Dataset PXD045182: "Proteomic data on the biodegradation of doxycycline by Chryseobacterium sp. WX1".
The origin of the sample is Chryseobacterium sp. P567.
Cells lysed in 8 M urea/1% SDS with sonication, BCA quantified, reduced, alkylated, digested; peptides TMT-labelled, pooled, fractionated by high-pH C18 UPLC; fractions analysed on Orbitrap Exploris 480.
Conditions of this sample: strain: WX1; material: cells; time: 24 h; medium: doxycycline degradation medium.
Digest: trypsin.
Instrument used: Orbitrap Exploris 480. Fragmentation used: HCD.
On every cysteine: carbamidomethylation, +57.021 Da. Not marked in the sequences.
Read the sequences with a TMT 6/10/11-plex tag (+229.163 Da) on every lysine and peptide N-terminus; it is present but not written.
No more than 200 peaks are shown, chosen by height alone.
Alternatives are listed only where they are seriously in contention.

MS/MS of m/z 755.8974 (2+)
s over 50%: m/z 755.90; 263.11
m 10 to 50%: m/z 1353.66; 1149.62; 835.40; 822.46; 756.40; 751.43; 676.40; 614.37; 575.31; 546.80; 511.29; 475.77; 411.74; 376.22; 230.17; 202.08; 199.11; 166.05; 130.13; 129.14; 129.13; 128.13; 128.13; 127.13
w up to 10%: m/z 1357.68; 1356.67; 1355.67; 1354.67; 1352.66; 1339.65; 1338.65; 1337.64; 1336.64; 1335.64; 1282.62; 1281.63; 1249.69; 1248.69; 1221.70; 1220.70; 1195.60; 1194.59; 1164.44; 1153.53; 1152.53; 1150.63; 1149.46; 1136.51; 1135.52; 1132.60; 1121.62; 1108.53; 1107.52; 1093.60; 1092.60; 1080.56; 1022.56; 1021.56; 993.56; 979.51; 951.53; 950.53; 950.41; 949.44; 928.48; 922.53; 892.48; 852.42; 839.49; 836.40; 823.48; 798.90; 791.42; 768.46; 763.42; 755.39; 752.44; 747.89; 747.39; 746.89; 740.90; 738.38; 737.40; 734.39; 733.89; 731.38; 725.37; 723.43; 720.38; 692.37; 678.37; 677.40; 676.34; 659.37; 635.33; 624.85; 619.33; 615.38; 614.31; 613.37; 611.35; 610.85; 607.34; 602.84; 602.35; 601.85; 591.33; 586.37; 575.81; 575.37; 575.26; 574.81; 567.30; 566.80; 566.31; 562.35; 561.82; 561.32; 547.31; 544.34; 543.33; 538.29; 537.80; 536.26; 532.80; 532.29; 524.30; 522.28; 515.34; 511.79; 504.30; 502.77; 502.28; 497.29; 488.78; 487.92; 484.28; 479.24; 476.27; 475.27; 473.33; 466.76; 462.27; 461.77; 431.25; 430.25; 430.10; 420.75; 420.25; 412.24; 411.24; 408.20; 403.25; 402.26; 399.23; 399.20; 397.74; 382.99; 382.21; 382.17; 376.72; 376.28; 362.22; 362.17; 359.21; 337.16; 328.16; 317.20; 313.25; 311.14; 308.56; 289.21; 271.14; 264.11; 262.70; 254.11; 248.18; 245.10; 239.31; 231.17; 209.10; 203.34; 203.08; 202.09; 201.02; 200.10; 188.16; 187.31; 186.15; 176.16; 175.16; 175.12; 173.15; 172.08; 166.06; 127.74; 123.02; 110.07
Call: SNTSTDNWK
ID confidence: 90%
Calculated mass: 1509.7829 Da
Precursor mass error: -1.8 ppm
Observed mass: 1509.780 Da
Order not shown by the fragments: none
Peak assignments:
127.13 → reporter
128.13 → reporter
128.13 → reporter
129.13 → reporter
129.14 → reporter
130.13 → reporter
230.17 → tag ion
231.17 → tag ion M+1
289.21 → a_1
317.20 → b_1
376.28 → y_1
403.25 → a_2
431.25 → b_2
504.30 → a_3
532.29 → b_3
562.35 → y_2
591.33 → a_4
619.33 → b_4
659.37 → y_3-NH3
676.40 → y_3
677.40 → y_3 M+1
692.37 → a_5
720.38 → b_5
746.89 → p-H2O(2+)
747.39 → p-NH3(2+)
747.89 → p-NH3(2+) M+1
755.90 → p(2+)
756.40 → p(2+) M+1
791.42 → y_4
835.40 → b_6
836.40 → b_6 M+1
892.48 → y_5
949.44 → b_7
979.51 → y_6
1080.56 → y_7
1107.52 → a_8
1108.53 → a_8 M+1
1135.52 → b_8
1194.59 → y_8